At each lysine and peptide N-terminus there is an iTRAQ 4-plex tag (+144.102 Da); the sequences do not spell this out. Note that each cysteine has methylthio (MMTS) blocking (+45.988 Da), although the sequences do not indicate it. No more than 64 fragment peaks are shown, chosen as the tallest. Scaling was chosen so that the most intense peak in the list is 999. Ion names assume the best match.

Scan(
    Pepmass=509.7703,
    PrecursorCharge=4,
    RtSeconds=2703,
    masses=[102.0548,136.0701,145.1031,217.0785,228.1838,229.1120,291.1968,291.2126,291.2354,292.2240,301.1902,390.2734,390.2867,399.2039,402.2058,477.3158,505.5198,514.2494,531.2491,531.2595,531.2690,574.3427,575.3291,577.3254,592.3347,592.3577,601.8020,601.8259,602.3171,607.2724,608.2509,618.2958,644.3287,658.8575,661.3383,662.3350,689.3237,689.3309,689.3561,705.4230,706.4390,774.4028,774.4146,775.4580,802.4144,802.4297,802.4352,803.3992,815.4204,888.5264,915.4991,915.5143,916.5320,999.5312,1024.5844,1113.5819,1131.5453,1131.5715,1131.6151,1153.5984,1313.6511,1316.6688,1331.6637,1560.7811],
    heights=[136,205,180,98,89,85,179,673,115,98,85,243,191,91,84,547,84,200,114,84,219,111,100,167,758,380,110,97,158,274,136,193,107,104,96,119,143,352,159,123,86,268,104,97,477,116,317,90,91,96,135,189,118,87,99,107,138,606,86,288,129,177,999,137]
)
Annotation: 102.0548 immonium E, 291.2126 y1, 390.2867 y2, 399.2039 b2-NH3, 477.3158 y3, 505.5198 precursor-NH3⁴⁺, 531.2690 b3, 574.3427 y4-H2O, 592.3347 y4, 601.8020 b10²⁺, 618.2958 b4, 661.3383 a5, 689.3309 b5, 705.4230 y5, 774.4146 a6, 802.4144 b6, 915.4991 b7, 999.5312 b8-NH3, 1113.5819 b9-H2O, 1131.5715 b9, 1313.6511 b11-H2O, 1331.6637 b11
Match: RDDSALLTDAEIDSVK, probability 0.99
Formula: C80[13C]6H146N22[15N]2O32; Mass error: -7.7 ppm; Share of listed intensity explained: 51%; Bonds covered: 12 of 15; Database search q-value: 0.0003; Neutral mass: 2035.052 Da; Stretches of unproven order: R1-D3, T8-D9

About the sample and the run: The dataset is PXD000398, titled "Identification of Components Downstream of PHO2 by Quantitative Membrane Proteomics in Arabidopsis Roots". Sample origin: Arabidopsis thaliana. Root membrane proteins were digested with trypsin, labelled with iTRAQ 4-plex and fractionated by SCX. LC-MS/MS ran on a Waters Q-TOF Premier (replicate 1) or an AB SCIEX TripleTOF 5600 (replicates 2 and 3). Recorded for this sample: material: root; fraction: SCX fraction 48. Digestion of the proteins employed trypsin. The spectra were recorded on TripleTOF 5600.